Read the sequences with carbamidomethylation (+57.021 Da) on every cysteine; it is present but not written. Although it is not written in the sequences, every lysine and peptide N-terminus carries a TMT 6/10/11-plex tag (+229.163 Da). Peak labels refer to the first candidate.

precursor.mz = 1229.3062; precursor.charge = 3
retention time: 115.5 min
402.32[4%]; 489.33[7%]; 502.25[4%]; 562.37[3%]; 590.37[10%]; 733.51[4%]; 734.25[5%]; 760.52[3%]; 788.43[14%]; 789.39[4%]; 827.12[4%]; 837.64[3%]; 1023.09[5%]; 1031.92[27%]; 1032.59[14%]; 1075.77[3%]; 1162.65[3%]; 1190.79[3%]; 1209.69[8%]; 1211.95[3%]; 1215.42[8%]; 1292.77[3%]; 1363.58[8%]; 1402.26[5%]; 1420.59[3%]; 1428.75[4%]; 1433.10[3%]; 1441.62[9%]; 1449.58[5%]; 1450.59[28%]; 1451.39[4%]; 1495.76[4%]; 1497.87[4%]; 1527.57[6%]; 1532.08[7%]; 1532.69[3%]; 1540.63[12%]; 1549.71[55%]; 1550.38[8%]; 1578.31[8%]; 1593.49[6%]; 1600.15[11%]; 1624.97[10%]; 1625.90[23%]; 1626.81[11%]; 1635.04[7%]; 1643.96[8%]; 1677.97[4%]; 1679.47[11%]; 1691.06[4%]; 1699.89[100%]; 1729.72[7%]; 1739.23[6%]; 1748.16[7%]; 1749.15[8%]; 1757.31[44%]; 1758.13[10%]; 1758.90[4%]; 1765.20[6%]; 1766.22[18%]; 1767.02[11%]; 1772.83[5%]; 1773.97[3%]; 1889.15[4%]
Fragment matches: 502.25: y4, 733.51: y13++, 1766.22: y16 +NGE, 1031.92: y19++ +PQA, 1209.69: y23++, 402.32: b2 +TA, 489.33: b3 +S, 590.37: b4 +T, 788.43: b6 +PT, 1495.76: b14, 1624.97: b15 +E, 1441.62: y28-NH3++, 562.37: a4, 760.52: a6, 789.39: b6 iso1
First choice: TASTPTPPQTGGGLEPQANGETPQVAVIVRPDDR
Est. probability: 90%
Alternatives: -
Calculated monoisotopic mass: 3684.8910 Da
Precursor error: +1.6 ppm
Intensity explained: 20%
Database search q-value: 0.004
From protein: Eukaryotic translation initiation factor 4 gamma 1 (EIF4G1, Q04637)
Position in protein: 202-235
Protein's organism: Homo sapiens
Neutral mass: 3684.897 Da
Order not fixed by the main ion series: T1-A2, P5-T6, P7-G11, G12-L14, P16-A18, N19-E21, T22-R30, P31-R34

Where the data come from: The biological source of the sample is Homo sapiens. Recorded for this sample: run type: fraction series; strain: Jurkat; material: cells; health: T-cell acute lymphoblastic leukemia cell line; time: 4 hours; tmt channels: vehicle (DMSO) x3, ALV1 1 µM, ALV2 1 µM; fraction: 19. Protease: trypsin. The mass spectrometer used was Orbitrap Fusion Lumos, with CID as the fragmentation method. Fragments were measured at unit resolution, so match them within 0.5 m/z.